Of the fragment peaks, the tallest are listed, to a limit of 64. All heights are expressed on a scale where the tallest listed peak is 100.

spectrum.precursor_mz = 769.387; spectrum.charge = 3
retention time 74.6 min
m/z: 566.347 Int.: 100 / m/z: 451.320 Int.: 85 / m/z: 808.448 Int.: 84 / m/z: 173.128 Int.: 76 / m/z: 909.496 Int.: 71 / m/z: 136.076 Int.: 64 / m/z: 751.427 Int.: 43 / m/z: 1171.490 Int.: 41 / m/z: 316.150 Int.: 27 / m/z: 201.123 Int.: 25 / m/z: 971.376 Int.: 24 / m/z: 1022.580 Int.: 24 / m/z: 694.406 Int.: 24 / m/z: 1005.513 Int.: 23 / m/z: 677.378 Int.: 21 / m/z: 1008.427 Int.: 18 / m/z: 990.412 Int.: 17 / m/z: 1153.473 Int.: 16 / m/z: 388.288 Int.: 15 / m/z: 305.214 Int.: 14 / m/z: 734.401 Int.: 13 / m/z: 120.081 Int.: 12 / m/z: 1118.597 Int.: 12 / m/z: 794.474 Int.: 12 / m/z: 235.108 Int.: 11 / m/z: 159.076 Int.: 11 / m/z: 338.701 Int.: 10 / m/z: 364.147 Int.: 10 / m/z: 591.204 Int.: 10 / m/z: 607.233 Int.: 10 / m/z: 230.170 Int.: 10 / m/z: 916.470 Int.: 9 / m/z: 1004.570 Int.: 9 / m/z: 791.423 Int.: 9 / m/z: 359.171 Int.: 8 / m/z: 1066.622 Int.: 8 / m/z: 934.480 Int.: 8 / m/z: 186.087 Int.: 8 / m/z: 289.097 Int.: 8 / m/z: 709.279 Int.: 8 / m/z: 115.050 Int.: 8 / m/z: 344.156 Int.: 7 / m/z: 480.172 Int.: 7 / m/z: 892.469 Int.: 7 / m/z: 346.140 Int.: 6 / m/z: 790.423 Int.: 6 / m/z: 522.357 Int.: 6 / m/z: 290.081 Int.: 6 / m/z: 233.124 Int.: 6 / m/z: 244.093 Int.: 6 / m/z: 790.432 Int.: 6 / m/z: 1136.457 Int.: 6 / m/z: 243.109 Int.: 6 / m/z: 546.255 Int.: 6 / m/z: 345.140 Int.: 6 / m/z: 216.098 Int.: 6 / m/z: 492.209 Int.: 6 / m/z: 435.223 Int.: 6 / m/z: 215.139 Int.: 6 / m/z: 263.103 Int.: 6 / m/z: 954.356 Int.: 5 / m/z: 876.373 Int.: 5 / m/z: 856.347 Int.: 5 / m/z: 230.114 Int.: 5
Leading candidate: TVDFTQDSNYLLTGGQDK[+304.2071]
How sure: 0.99
Also possible: nothing close
Modifications: a TMTpro tag on K18
Elemental formula: C94[13C]7H157N23[15N]2O36
Precursor neutral mass: 2305.139 Da
Assigned peaks: 451.320 = y1+; 566.347 = y2+; 694.406 = y3+; 751.427 = y4+; 808.448 = y5+; 909.496 = y6+; 1022.580 = y7+; 201.123 = b2+; 316.150 = b3+; 1008.427 = b9+; 1171.490 = b10+; 677.378 = y3-NH3+; 338.701 = y3-H2O++; 734.401 = y4-NH3+; 790.432 = y5-H2O+; 791.423 = y5-NH3+; 892.469 = y6-NH3+; 1004.570 = y7-H2O+; 546.255 = b5-H2O+; 876.373 = b8-H2O+; 990.412 = b9-H2O+; 1153.473 = b10-H2O+; 173.128 = a2+; 115.050 = internal GG; 159.076 = internal TG; 186.087 = internal GQ; 215.139 = internal LT; 216.098 = internal TGG; 230.114 = internal TQ; 235.108 = internal DF-CO; 243.109 = internal GGQ; 244.093 = internal QD; 263.103 = internal DF; 344.156 = internal TGGQ; 345.140 = internal TQD; 480.172 = internal DSNY; 492.209 = internal DFTQ; 120.081 = F immonium; 136.076 = Y immonium; 305.214 = tag ion

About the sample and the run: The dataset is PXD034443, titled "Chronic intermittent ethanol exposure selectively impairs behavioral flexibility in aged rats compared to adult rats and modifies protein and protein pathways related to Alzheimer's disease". Origin (species): Rattus norvegicus. Enzymatic digestion was performed using trypsin. Spectrometer: Q Exactive HF.